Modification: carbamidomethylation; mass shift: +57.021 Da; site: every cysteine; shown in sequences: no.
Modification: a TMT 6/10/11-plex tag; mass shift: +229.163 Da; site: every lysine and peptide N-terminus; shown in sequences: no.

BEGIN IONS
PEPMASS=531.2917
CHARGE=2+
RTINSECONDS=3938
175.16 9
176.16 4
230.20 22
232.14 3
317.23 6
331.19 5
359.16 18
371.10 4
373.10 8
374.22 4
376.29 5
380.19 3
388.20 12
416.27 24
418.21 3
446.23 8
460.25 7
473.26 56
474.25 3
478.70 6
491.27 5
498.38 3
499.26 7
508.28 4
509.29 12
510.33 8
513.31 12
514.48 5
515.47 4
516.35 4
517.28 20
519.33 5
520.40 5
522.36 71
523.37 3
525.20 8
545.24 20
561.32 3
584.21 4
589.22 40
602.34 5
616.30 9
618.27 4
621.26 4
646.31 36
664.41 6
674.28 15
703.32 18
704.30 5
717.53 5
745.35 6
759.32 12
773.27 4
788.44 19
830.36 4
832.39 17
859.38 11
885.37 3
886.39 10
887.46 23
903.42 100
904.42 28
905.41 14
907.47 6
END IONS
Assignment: SVEENVR - 98%
Modified residues: only the fixed ones; Calculated mass: 1060.5716 Da; Mass error: -2.6 ppm; Intensity explained: 33%; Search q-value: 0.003; From protein: Oncostatin-M-specific receptor subunit beta (Osmr, Q65Z14); Stretches of unproven order: none
Fragment assignments: 175.16 is y1 | 317.23 is b1 | 388.20 is y3 | 416.27 is b2 | 499.26 is y4-H2O | 517.28 is y4 or a3 | 522.36 is precursor-H2O^2+ | 545.24 is b3 | 646.31 is y5 | 674.28 is b4 | 745.35 is y6 | 788.44 is b5 | 887.46 is b6

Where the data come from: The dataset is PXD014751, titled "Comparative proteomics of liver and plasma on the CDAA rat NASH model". Taxonomy: Rattus norvegicus. Sample details: strain: Han Wistar (RjHan:WI); time: 12 weeks on diet; diet: CDAA and CSAA animals mixed in one TMT plex. Cleavage enzyme: trypsin. Instrument: Orbitrap Fusion Lumos (fragmentation by CID). Fragment m/z values are accurate only to about 0.5.